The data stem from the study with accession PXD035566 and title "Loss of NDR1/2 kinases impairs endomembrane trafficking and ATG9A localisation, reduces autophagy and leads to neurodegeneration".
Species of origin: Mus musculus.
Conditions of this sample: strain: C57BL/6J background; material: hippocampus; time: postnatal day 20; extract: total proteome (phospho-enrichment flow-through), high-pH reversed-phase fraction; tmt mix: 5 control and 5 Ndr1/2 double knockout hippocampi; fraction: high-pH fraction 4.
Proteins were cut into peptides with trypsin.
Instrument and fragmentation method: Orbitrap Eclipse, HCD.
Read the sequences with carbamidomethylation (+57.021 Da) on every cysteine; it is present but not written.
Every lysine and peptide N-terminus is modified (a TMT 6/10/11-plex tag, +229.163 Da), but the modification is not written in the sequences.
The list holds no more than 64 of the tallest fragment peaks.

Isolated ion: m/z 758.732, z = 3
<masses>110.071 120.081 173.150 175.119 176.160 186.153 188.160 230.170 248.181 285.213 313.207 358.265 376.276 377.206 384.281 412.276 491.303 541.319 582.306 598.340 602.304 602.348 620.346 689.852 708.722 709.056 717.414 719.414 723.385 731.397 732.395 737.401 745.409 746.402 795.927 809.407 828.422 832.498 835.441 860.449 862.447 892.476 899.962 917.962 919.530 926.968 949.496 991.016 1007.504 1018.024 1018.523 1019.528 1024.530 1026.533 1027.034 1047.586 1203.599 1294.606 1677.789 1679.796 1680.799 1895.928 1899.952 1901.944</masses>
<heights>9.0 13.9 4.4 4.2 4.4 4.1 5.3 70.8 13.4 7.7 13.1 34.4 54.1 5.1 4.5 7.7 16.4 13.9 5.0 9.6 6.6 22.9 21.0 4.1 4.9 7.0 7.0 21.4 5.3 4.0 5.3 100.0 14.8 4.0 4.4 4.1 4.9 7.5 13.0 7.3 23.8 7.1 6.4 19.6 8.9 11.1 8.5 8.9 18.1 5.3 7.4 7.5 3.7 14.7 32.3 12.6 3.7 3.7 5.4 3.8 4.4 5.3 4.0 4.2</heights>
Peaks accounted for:
y1 +K: 376.276
y2 +D: 491.303
y3 +E: 620.346
y4 +V: 719.414
y5 +I: 832.498
y6 +S: 919.530
y8 +GA: 1047.586
y9^2 +R: 602.348
y13^2: 835.441
y14^2 +E: 899.962
y15^2 +V: 949.496
b1 +M(ox): 377.206
b5: 809.407
y1-H2O: 358.265
b2-CH4SO: 412.276
b3-CH4SO: 541.319
b4-CH4SO: 598.340
b5-CH4SO: 745.409
b6-CH4SO: 892.476
b7-CH4SO: 1007.504
prec-CH4SO^3: 737.401
imm(F): 120.081
whole tag: 230.170
Best candidate: M(ox)VEGFFDRGASIVEDK
Conf.: secure
Mods: oxidation on M1
Elemental formula: C95[13C]8H162N22[15N]2O31S
Calculated mass: 2273.1768 Da
Species: Mus musculus
Precursor neutral mass: 2273.174 Da